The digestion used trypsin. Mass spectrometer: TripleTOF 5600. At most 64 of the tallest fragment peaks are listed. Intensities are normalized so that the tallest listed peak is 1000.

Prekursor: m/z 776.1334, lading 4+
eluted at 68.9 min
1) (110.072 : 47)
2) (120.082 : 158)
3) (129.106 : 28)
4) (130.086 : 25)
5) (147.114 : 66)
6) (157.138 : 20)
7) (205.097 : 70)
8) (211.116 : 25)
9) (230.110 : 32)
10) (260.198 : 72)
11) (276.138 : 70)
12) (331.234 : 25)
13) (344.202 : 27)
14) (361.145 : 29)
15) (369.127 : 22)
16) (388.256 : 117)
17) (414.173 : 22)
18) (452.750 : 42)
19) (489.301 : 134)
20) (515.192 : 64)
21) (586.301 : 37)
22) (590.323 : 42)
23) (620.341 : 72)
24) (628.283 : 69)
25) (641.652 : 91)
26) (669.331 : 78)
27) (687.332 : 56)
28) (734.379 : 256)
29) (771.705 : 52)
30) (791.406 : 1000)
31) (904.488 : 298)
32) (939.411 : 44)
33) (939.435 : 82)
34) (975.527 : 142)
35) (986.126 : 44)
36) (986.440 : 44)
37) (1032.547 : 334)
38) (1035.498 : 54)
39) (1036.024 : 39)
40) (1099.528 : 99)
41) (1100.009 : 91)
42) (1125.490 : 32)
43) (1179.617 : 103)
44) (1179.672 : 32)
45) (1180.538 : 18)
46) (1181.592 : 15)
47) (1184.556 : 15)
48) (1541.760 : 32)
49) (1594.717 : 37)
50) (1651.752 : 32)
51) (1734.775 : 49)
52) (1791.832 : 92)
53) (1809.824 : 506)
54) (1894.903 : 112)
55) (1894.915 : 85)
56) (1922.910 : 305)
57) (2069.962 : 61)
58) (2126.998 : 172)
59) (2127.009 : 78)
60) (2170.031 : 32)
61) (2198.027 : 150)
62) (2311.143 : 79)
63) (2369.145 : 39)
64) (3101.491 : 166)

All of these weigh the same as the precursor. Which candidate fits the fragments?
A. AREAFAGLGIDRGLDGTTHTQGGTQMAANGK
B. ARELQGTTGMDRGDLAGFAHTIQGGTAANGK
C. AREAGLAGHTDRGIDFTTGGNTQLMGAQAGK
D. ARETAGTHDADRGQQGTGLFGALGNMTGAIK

D (ARETAGTHDADRGQQGTGLFGALGNMTGAIK). b and y ion matches: 1 for A, 2 for B, 2 for C and 30 for D.

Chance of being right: 99%
Interpreted peaks:
110.072 → H immonium
120.082 → F immonium
130.086 → y1-NH3
147.114 → y1
205.097 → internal-FG
211.116 → b2-NH3
260.198 → y2
331.234 → y3
388.256 → y4
452.750 → y9^2
489.301 → y5
586.301 → b6
590.323 → y12^2
620.341 → y6
641.652 → b19^3
669.331 → b7-H2O
687.332 → b7
734.379 → y7
791.406 → y8
904.488 → y9
939.435 → b9
975.527 → y10
1032.547 → y11
1035.498 → b20^2
1099.528 → b22^2
1125.490 → b11
1179.617 → y12
1184.556 → b24^2
1594.717 → b15
1651.752 → b16
1734.775 → b17-H2O
1791.832 → b18-H2O
1809.824 → b18
1894.915 → a19
1922.910 → b19
2069.962 → b20
2126.998 → b21
2170.031 → a22
2198.027 → b22
2311.143 → b23